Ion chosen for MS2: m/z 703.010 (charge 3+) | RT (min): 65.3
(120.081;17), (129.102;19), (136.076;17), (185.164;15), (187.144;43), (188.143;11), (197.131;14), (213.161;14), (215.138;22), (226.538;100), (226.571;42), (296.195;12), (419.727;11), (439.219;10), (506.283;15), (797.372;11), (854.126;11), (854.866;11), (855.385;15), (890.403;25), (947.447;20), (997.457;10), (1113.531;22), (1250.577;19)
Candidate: LTLADSQQHSEYLDLMSR
Estimated probability: 0.90
Elemental formula: C89H143N25O32S | Calculated mass: 2106.0052 Da | Intensity explained: 41% | Bonds covered: 8 of 17 | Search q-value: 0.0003
Matched peaks: y4 (506.28); y9 (1113.53); y10 +H (1250.58); y13++ +SQQ (797.37); y14++ +D (854.87); y15++ +A (890.40); y17++ +TL (997.46); b2 +LT (215.14); b2-H2O (197.13); a2 (187.14); imm. Y (136.08)

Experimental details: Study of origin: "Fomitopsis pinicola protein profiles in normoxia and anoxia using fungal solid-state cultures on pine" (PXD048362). Taxon: Fomitopsis pinicola. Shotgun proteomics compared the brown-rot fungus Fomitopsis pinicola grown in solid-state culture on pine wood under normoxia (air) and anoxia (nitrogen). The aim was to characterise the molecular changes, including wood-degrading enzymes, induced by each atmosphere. Digestion of the proteins employed trypsin. The data come from Orbitrap Exploris 480.